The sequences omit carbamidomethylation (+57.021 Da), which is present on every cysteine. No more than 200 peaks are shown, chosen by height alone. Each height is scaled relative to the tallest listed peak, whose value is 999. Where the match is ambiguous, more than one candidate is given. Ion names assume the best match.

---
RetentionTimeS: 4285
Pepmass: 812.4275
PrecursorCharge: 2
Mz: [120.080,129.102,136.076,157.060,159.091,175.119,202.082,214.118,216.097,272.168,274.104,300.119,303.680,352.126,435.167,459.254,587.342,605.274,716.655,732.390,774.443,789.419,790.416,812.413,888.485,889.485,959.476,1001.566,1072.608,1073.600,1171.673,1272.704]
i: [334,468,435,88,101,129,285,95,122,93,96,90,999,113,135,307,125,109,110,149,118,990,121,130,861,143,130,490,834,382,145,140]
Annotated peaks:
mz,ion
175.119,y1 +R
732.390,y8
789.419,y9 +G
888.485,y10 +V
1001.566,y11 +I
1072.608,y12 +A
1171.673,y13 +V
1272.704,y14 +T
352.126,b3 +MGY
435.167,b4-18
605.274,b6-18
136.076,Y immonium
790.416,y9 13C
889.485,y10 13C
Top candidate: MGYTVAIVGATGAVGTR [99%]
Monoisotopic mass: 1622.8450 Da
Backbone bonds with an ion: 8 of 16
Protein: Aspartate-semialdehyde dehydrogenase (asd, P10539)
Protein positions: 1-17
Residues whose order the peaks leave open: M1-Y3, A10-T16

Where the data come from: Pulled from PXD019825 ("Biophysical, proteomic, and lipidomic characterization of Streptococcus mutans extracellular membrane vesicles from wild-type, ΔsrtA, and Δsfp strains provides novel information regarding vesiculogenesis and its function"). Biological source: Streptococcus mutans serotype C. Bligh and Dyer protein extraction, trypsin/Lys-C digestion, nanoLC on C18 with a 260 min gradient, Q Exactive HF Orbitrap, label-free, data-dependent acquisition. Conditions of this sample: material: cytoplasmic membrane; medium: Terleckyj defined medium; genotype: wild type. The digest was prepared with trypsin. Spectrometer: Q Exactive HF.